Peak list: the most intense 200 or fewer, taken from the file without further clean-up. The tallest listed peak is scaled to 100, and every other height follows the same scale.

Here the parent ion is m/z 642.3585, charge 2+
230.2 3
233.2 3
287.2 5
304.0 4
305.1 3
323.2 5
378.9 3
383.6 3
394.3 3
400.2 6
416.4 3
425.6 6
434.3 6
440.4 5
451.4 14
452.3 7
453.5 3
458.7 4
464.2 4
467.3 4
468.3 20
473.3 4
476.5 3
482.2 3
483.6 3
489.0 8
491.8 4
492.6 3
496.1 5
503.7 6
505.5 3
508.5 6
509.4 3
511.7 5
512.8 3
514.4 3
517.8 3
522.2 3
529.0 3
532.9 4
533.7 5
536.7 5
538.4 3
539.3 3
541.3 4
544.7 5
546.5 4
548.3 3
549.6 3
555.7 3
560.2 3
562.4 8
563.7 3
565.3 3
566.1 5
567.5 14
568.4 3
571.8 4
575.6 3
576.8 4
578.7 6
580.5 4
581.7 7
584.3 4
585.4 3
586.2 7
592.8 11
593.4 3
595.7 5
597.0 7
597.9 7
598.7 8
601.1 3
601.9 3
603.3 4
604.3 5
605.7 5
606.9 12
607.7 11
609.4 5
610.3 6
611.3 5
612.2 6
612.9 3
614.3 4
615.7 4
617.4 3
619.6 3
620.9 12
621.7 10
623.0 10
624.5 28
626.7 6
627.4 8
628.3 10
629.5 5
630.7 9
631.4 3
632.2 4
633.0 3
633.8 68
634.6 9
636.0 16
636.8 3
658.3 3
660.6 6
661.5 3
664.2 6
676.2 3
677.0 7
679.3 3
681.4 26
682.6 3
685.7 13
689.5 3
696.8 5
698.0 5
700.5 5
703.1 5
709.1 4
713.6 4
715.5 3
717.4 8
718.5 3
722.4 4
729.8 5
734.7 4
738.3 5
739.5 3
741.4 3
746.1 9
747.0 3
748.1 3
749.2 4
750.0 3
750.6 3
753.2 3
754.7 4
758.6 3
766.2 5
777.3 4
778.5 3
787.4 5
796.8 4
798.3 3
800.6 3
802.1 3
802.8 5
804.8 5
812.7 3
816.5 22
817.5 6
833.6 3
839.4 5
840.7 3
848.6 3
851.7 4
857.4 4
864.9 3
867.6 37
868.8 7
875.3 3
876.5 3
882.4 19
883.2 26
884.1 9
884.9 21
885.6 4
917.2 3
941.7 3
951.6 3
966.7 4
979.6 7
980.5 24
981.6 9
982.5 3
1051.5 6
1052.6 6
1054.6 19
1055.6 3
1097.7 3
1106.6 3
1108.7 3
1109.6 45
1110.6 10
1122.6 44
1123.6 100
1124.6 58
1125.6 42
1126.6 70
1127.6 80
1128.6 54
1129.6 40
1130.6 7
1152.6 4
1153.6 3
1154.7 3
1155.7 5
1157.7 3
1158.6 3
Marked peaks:
y4	603.3
y5 +N	717.4
y6 +V	816.5
b1 +[+304.2071]-Y	468.3
b2 +V	567.5
b3 +N	681.4
b4 +W	867.6
b5 +I	980.5
b6 +E	1109.6
a1	440.4
precursor-H2O 2+	633.8
b2 isotope	568.4
y5 isotope	718.5
y6 isotope	817.5
b5 isotope	981.6
b6 isotope	1110.6
Best match: [+304.2071]-YVNWIER
P(correct): 95%
Other candidates: none in contention
Theoretical neutral mass: 1282.6995 Da; Cleavages seen: 6 of 6; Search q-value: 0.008; Order not fixed by the main ion series: none

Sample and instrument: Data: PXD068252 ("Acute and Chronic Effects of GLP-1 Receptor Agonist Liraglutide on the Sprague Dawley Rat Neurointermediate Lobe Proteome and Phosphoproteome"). The material is from Rattus norvegicus. Recorded for this sample: material: neurointermediate lobe of pituitary; strain: Sprague Dawley; fraction: 12. The protease here was trypsin. Instrument and fragmentation method: Orbitrap Fusion Lumos, CID. Fragment m/z values are accurate only to about 0.5.